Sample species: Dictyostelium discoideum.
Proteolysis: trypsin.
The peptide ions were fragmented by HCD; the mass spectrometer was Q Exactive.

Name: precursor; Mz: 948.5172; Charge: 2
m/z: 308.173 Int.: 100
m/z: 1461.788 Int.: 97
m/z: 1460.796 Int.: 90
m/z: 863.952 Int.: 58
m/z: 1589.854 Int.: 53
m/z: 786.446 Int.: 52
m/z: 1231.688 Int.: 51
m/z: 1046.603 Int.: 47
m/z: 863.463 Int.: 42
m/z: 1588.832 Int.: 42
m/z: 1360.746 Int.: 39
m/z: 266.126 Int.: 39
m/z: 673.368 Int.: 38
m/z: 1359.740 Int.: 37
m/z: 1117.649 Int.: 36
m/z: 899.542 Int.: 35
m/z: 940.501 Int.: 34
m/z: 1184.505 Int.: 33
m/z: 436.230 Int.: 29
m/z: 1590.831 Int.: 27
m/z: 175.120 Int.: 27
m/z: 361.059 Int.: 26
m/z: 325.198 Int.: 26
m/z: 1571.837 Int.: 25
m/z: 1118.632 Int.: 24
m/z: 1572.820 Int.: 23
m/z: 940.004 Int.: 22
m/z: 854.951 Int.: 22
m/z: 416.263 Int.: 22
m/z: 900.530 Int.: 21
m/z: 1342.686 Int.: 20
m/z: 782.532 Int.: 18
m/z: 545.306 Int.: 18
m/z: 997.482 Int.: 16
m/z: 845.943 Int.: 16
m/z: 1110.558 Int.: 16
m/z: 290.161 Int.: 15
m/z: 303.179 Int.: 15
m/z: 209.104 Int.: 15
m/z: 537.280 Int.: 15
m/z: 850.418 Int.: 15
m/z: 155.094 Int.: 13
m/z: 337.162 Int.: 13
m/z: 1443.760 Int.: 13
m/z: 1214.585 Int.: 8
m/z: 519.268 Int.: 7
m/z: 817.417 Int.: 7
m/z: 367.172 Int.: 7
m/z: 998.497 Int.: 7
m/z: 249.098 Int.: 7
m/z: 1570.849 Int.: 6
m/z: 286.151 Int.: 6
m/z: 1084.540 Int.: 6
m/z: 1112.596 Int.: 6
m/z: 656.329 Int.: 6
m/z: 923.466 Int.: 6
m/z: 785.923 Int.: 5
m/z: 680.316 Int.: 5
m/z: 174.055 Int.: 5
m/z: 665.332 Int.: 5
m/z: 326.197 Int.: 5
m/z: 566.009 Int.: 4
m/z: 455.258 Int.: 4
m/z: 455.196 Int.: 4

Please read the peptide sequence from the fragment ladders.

Converting the precursor at m/z 948.5172 (2+) to neutral mass gives 1895.020 Da.

y ions read from the C-terminal end; the starting point is water plus a proton (19.018):
y1 175.120: +156.102 = R
y2 303.179: +128.059 = Q
y3 416.263: +113.084 = L/I
y4 545.306: +129.043 = E
y5 673.368: +128.062 = Q
y6 786.446: +113.078 = L/I
y7 899.542: +113.096 = L/I
y8 1046.603: +147.061 = F
y9 1117.649: +71.046 = A
y10 1231.688: +114.039 = N
y11 1359.740: +128.052 = Q
y12 1460.796: +101.056 = T
Going from the last y ion to the whole peptide (MH+): 435.23 = an unassigned stretch

b ladder as read from the N-terminus, with a proton (1.007) as the base:
b? 308.173: +307.166 = an unassigned stretch
b? 436.230: +128.057 = Q
b? 537.280: +101.050 = T
b? 665.332: +128.052 = Q
b? 850.418: +185.086 = a gap that could be A + N, or G + Q
b? 997.482: +147.064 = F
b? 1110.558: +113.076 = L/I

From these steps alone: [307.166 Da]QTQNAFLLQELQR. L stands for leucine or isoleucine, which have the same mass.

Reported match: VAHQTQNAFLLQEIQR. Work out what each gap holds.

VAH weighs 307.164, for the gap of 307.166.
The whole peptide comes to 1895.001 Da, against 1895.020 measured.

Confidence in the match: near certain, 99%
Peaks accounted for: y1 175.12 | internal AH 209.10 | internal HQ 266.13 | y2-NH3 286.15 | b3-H2O 290.16 | y2 303.18 | b3 308.17 | internal AHQ 337.16 | internal HQT 367.17 | y3 416.26 | b4 436.23 | b5-H2O 519.27 | b5 537.28 | y4 545.31 | y5-NH3 656.33 | b6 665.33 | y5 673.37 | y13-H2O++ 785.92 | y6 786.45 | b8 850.42 | y14-NH3++ 854.95 | y14++ 863.46 | y7 899.54 | precursor-NH3++ 940.00 | precursor-NH3++ M+1 940.50 | b9 997.48 | y8 1046.60 | b10 1110.56 | y9 1117.65 | y10 1231.69 | y11-NH3 1342.69 | y11 1359.74 | y11 M+1 1360.75 | y12-NH3 1443.76 | y12 1460.80 | y12 M+1 1461.79 | y13-H2O 1570.85 | y13-NH3 1571.84 | y13 1588.83